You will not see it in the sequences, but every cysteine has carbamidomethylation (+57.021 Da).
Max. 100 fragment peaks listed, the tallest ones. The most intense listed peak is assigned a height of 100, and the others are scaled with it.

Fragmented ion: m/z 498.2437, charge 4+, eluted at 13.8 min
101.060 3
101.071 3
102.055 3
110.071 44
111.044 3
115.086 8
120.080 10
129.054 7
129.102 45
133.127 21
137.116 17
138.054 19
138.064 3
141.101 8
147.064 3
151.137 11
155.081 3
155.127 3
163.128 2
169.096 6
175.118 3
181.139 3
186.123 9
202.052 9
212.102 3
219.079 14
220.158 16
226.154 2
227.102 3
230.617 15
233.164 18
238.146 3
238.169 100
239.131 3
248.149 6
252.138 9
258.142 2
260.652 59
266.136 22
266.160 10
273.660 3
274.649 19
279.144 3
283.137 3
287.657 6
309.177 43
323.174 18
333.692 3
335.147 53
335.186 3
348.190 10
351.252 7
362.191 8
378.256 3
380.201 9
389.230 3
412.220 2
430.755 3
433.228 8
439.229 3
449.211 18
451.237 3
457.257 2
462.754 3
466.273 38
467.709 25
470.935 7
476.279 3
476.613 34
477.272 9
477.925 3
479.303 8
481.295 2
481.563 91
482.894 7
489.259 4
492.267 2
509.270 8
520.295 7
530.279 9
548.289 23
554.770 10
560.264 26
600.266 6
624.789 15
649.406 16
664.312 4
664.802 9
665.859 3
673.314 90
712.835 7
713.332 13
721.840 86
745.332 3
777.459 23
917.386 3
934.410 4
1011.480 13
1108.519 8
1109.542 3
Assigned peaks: 175.12 is y1, 335.15 is y2, 934.41 is y8, 467.71 is y8++, 560.26 is y10++, 624.79 is y11++, 673.31 is y12++, 449.21 is y12+++, 721.84 is y13++, 481.56 is y13+++, 266.16 is b2, 380.20 is b3, 239.13 is b4++, 548.29 is b5, 274.65 is b5++, 323.17 is b6++, 917.39 is y8-NH3, 664.31 is y12-H2O++, 664.80 is y12-NH3++, 712.84 is y13-H2O++, 713.33 is y13-NH3++, 248.15 is b2-H2O, 362.19 is b3-H2O, 230.62 is b4-NH3++, 530.28 is b5-H2O, 266.14 is b5-NH3++, 520.30 is a5, 141.10 is internal PA-CO, 169.10 is internal PA, 186.12 is internal GK, 212.10 is internal NP, 226.15 is internal KP, 227.10 is internal PE, 283.14 is internal NPA, 412.22 is internal PEGK, 509.27 is internal PPEGK, 600.27 is internal PSSGRD, 102.06 is imm E, 110.07 is imm H
Match: HKNPAPPEGKPSSGRDCR - 0.99
Chemical formula: C81H132N30O27S
Calculated mass: 1988.9599 Da
Bond coverage: 10 of 17
From protein: BLOC-1-related complex subunit 6 (BORCS6, Q96GS4)
Species: Homo sapiens
Precursor neutral mass: 1988.946 Da

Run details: Material from Homo sapiens was analysed. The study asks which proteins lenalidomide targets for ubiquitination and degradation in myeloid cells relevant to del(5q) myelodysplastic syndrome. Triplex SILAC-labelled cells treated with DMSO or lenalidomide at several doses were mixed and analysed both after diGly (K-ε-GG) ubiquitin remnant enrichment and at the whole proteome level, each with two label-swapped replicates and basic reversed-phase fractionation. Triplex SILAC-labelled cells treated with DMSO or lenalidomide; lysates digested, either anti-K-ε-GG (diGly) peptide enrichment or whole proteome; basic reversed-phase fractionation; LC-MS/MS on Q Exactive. Conditions of this sample: extract: whole proteome; method: triplex SILAC (light/medium/heavy), basic reversed-phase fractionation, Q Exactive; silac mix: light lenalidomide 1 uM, medium lenalidomide 10 uM, heavy DMSO; fraction: 22. Protein digestion was performed with trypsin. Method used for fragmentation: HCD.